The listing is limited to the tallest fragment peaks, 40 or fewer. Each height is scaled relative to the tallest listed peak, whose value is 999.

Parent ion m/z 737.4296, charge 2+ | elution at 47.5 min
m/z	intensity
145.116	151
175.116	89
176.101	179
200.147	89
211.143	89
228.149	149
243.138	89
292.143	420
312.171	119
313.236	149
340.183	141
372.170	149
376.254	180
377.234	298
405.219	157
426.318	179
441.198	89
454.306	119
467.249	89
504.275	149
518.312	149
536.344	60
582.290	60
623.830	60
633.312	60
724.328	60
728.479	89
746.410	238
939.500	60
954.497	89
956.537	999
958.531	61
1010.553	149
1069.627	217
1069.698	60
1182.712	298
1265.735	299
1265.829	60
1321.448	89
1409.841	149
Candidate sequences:
  [+144.1021]-M[+15.9949]ILPIIEELSR (99%)
Modifications: an iTRAQ 4-plex tag on the N-terminus and oxidation on M1; Calculated monoisotopic mass: 1472.8394 Da; Precursor mass error: +3.5 ppm; Matched intensity: 48%; Backbone bonds with an ion: 7 of 10; Protein: Thioredoxin (COLO4_09407, A0A1R3KC15); Protein's organism: Corchorus olitorius; Order not fixed by the main ion series: P4-I5, E8-S10
Peak assignments:
| m/z | ion |
|---|---|
| 175.116 | y1 |
| 504.275 | y4 |
| 633.312 | y5 |
| 746.410 | y6 |
| 956.537 | y8 |
| 1069.627 | y9 |
| 1182.712 | y10 |
| 292.143 | b1 |
| 518.312 | b3 |
| 939.500 | y8-NH3 |
| 377.234 | a2 |
| 211.143 | internal-LP |

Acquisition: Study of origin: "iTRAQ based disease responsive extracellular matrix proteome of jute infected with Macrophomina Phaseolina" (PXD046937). organism=Corchorus olitorius. Experimental condition: run type: fraction series; material: seedling extracellular matrix; extract: CaCl2-extracted cell wall proteins; itraq mix: uninfected control (114), Macrophomina phaseolina infected 24 h (115), 48 h (116), 96 h (117); fraction: SCX fraction 1. The proteins underwent trypsin digestion. Measured on TripleTOF 6600.